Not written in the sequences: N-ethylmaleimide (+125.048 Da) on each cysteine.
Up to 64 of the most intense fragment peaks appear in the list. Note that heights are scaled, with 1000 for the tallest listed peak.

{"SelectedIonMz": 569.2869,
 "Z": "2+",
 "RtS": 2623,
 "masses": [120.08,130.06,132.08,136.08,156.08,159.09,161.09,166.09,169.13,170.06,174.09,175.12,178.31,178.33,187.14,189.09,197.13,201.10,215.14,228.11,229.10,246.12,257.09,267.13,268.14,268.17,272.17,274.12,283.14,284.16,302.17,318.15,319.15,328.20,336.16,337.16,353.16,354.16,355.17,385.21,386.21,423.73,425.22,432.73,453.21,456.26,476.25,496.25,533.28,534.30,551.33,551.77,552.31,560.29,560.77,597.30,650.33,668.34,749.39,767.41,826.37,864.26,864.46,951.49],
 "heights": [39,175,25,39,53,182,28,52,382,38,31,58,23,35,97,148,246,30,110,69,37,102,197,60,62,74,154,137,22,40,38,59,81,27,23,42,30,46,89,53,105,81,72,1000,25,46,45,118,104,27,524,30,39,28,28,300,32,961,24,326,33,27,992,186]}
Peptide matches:
  WSPVATASYR	99%
Formula: C52H76N14O15 | Calculated mass: 1136.5615 Da | Precursor error: -1.9 ppm | Explained intensity: 65% | Neutral mass: 1136.559 Da | Order taken from the database: S8-Y9
Interpreted peaks: y1 (175.12), y3 (425.22), y4 (496.25), y5 (597.30), y6 (668.34), y7 (767.41), y8 (864.46), y8^2 (432.73), y9 (951.49), y9^2 (476.25), b2 (274.12), y6-18 (650.33), y7-18 (749.39), y8-18^2 (423.73), b3-18 (353.16), a2 (246.12), precursor-17^2 (560.77), internal PV-28 (169.13), internal PV (197.13), internal PVA (268.17), internal SPV (284.16), Imm-Y (136.08), Imm-W (159.09)

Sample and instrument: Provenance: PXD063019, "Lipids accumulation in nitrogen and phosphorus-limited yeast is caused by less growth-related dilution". Organisms in this study: Yarrowia lipolytica and Rhodotorula toruloides. Recorded for this sample: strain: IFO0880; material: cells; method: label-free data-dependent acquisition, Orbitrap Fusion Lumos. Protein digestion was performed with trypsin. The fragmentation method was HCD.